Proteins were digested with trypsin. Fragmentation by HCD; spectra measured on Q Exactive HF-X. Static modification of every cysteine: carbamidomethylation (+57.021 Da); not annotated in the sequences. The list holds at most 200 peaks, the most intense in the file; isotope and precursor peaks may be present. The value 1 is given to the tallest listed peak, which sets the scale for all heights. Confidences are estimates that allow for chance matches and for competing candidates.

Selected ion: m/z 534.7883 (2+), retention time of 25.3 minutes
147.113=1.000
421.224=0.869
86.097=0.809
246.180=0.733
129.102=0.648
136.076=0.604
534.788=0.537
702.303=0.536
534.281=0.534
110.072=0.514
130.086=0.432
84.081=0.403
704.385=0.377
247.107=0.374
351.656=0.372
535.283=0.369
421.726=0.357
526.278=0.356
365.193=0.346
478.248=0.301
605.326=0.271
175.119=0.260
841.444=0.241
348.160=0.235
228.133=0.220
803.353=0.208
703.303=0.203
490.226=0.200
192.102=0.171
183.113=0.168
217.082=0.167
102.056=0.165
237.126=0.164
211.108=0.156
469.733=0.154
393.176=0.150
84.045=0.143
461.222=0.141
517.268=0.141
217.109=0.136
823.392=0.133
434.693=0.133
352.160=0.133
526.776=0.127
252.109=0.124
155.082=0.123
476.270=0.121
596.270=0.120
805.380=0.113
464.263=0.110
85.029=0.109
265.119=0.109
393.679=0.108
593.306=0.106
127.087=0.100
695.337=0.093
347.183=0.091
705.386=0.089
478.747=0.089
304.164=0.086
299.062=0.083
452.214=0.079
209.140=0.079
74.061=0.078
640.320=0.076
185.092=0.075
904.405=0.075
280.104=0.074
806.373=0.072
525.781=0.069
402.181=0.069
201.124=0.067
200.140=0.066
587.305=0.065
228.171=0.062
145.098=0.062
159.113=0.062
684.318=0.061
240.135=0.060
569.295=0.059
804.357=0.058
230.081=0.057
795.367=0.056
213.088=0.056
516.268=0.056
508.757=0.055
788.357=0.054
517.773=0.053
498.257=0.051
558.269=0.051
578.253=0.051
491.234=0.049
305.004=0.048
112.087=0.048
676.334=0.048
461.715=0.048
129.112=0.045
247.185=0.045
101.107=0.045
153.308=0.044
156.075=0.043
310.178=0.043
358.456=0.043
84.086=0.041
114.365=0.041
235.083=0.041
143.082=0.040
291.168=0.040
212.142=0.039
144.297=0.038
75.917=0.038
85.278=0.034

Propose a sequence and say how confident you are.
LNHVETEVK (99%)

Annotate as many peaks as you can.
| m/z | ion |
|---|---|
| 74.061 | immonium T |
| 84.045 | immonium E-H2O |
| 84.081 | immonium K-NH3 |
| 86.097 | immonium L/I |
| 101.107 | immonium K |
| 102.056 | immonium E |
| 110.072 | immonium H |
| 129.102 | y1-H2O |
| 130.086 | y1-NH3 |
| 147.113 | y1 |
| 200.140 | a2 |
| 211.108 | b2-NH3 |
| 228.133 | b2 |
| 228.171 | y2-H2O |
| 246.180 | y2 |
| 247.185 | y2 isotope |
| 252.109 | int(NH) |
| 347.183 | b3-H2O |
| 348.160 | b3-NH3 |
| 365.193 | b3 |
| 421.224 | y7++ |
| 421.726 | y7++ isotope |
| 464.263 | b4 |
| 469.733 | y8-NH3++ |
| 476.270 | y4 |
| 478.248 | y8++ |
| 478.747 | y8++ isotope |
| 525.781 | prec-H2O++ |
| 526.278 | prec-NH3++ |
| 526.776 | prec-NH3++ isotope |
| 534.788 | prec++ |
| 587.305 | y5-H2O |
| 593.306 | b5 |
| 605.326 | y5 |
| 676.334 | b6-H2O |
| 704.385 | y6 |
| 705.386 | y6 isotope |
| 805.380 | b7-H2O |
| 806.373 | b7-NH3 |
| 823.392 | b7 |
| 841.444 | y7 |